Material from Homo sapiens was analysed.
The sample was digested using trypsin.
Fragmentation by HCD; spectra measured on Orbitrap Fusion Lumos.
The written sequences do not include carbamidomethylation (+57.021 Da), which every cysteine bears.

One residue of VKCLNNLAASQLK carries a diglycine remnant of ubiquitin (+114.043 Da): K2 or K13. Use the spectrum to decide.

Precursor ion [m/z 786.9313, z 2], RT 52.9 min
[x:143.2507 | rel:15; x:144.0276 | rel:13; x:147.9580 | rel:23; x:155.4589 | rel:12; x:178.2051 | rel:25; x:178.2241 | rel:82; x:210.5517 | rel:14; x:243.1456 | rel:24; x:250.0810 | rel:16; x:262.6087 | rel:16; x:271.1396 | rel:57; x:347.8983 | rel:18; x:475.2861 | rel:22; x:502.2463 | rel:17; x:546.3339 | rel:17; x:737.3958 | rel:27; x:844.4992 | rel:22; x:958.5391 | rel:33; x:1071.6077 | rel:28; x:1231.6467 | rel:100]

The location is K2: VK(gg)CLNNLAASQLK. Placement on K2 fits y4 at 475.2861, y10 at 1071.6077 and y11 at 1231.6467; placement on K13 does not.

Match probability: 0.99
Identified fragments:
- 1231.6467: y11
- 958.5391: y9
- 1071.6077: y10
- 737.3958: y12^2
- 844.4992: y8
- 475.2861: y4
- 546.3339: y5
- 502.2463: b3